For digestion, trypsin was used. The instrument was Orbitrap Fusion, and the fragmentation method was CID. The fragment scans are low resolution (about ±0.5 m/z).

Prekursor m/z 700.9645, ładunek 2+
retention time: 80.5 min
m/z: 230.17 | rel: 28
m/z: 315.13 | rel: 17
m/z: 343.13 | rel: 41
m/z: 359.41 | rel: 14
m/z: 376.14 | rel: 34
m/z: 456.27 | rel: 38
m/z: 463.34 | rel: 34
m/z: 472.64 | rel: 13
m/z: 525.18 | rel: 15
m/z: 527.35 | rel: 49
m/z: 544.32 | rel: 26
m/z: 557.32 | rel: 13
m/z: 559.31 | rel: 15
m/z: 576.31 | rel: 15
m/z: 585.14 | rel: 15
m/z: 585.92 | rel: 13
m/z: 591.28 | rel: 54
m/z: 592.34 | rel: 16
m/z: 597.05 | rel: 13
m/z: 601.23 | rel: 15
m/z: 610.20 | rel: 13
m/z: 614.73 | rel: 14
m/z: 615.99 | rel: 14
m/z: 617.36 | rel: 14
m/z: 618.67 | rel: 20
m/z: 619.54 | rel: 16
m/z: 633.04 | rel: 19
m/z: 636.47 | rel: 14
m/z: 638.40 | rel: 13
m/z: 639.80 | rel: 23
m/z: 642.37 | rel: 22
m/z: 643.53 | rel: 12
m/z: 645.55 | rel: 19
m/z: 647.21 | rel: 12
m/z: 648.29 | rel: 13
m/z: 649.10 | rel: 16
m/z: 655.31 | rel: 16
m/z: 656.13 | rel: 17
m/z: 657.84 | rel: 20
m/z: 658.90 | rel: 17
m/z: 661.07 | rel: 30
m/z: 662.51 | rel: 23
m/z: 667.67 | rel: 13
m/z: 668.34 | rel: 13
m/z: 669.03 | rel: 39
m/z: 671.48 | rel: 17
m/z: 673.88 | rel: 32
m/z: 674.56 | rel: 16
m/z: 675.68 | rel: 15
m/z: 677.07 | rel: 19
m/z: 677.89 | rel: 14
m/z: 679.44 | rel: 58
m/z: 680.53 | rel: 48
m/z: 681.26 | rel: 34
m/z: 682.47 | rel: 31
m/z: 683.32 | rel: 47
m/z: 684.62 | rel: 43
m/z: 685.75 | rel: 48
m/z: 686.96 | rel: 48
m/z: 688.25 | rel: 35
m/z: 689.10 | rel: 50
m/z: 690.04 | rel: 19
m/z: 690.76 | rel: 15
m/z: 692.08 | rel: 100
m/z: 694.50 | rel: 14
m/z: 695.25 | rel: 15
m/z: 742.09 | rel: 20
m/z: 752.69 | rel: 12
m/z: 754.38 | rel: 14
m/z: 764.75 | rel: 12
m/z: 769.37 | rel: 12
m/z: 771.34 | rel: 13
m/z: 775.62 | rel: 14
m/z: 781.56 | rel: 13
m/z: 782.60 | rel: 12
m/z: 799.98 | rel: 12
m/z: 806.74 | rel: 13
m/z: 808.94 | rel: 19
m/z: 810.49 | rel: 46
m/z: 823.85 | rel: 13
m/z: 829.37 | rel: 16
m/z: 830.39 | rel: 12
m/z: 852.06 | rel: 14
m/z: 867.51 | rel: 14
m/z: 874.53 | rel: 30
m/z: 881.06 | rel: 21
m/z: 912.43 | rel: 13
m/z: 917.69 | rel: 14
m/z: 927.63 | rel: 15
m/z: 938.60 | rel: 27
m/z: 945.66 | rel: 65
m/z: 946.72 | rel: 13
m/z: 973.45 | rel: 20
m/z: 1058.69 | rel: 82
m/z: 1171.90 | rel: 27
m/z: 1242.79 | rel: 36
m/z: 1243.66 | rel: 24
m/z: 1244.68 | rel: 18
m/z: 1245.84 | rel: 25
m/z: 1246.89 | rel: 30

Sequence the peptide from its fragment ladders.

The precursor ion at m/z 700.9645 carries charge 2+, so its neutral mass is 1399.914 Da.

The y ladder begins at 19.018 (water plus a proton) and is read from the C-terminus:
y1 376.14: +357.12 = K(+229.16)
y2 463.34: +87.20 = S
y3 591.28: +127.94 = Q
y5 874.53: +283.25 = possibly P + W
y6 945.66: +71.13 = A
y7 1058.69: +113.03 = L/I
Spacing between the final y ion and MH+: 342.23 = L/I with the terminal +229.16

From the N-terminus, the b series, with one proton (1.007) as its origin:
b1 343.13: +342.12 = L/I with the terminal +229.16
b2 456.27: +113.14 = L/I
b3 527.35: +71.08 = A
b5 810.49: +283.14 = possibly P + W
b6 938.60: +128.11 = Q
Delta mass, final b ion to full peptide (MH+ minus water): 444.31 = possibly K(+229.16) + S

The steps fix (tmt)-LLA<gap 283.14>QSK(tmt), where a mass stands for residues that they leave open. Read L as L or I.

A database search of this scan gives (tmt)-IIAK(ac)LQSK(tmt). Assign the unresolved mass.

283.14: K(ac)L, 283.190 by calculation
Calculated mass 1399.917 Da; observed 1399.914 Da.

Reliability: probable, 95%
Peak identities:
* 376.14 = y1 +K(tmt)
* 463.34 = y2 +S
* 591.28 = y3 +Q
* 874.53 = y5 +K(ac)L
* 945.66 = y6 +A
* 1058.69 = y7 +I
* 343.13 = b1 +(tmt)-I
* 456.27 = b2 +I
* 527.35 = b3 +A
* 810.49 = b5 +K(ac)L
* 938.60 = b6 +Q
* 679.44 = b4-H2O
* 315.13 = a1
* 692.08 = precursor-H2O++
* 592.34 = y3 iso1
* 946.72 = y6 iso1